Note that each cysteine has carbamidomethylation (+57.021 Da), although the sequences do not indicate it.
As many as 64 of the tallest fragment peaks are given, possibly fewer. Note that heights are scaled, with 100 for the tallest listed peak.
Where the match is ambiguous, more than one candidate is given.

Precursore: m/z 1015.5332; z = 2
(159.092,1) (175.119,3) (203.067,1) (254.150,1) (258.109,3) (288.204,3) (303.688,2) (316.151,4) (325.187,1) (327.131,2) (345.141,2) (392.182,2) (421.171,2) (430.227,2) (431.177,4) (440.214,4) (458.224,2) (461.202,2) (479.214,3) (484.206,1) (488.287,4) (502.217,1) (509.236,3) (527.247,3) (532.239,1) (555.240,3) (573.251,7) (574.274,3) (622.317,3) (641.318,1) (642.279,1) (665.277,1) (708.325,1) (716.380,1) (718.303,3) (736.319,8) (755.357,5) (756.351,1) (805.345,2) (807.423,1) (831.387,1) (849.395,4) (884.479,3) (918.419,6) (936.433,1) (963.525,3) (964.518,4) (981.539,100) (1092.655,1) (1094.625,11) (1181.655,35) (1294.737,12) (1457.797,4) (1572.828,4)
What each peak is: y1+ +R 175.119; y2+ +I 288.204; y4+ +AE 488.287; y8+ 884.479; y9+ +P 981.539; y10+ +L 1094.625; y11+ +S 1181.655; y12+ +I 1294.737; y13+ +Y 1457.797; y14+ +D 1572.828; b3+ +AAD 258.109; b4+ +S 345.141; b5+ +L 458.224; b6+ +D 573.251; b7+ +Y 736.319; b8+ +I 849.395; b9+ +S 936.433; y9-H2O+ 963.525; y9-NH3+ 964.518; b4-H2O+ 327.131; b5-H2O+ 440.214; b6-H2O+ 555.240; b7-H2O+ 718.303; b8-H2O+ 831.387; b9-H2O+ 918.419; a5+ 430.227; a7+ 708.325; internal-DS 203.067; internal-DSL 316.151; internal-LDY 392.182; internal-DSLD 431.177; internal-SLDY 479.214
Call: AADSLDYISLPPAVEAEIR (firm)
Molecular formula: C90H144N22O31; Calculated mass: 2029.0368 Da; Explained intensity: 86%; Backbone bonds with an ion: 12 of 18; Order not fixed by the main ion series: A1-D3, P12-E15, A16-E17

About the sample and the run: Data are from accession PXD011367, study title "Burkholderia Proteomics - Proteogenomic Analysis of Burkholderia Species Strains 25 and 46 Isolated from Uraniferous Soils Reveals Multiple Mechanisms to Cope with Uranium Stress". The sample analysed here came from Burkholderia sp. H5.7(2011). Sample details: strain: SRS-46; genome: SAMN08567954; material: cells; treatment: uranyl nitrate; dose: 1000 µM uranium; time: 1 day; medium: 4 M medium with 0.04% yeast extract. Digested with trypsin. Recorded on Q Exactive.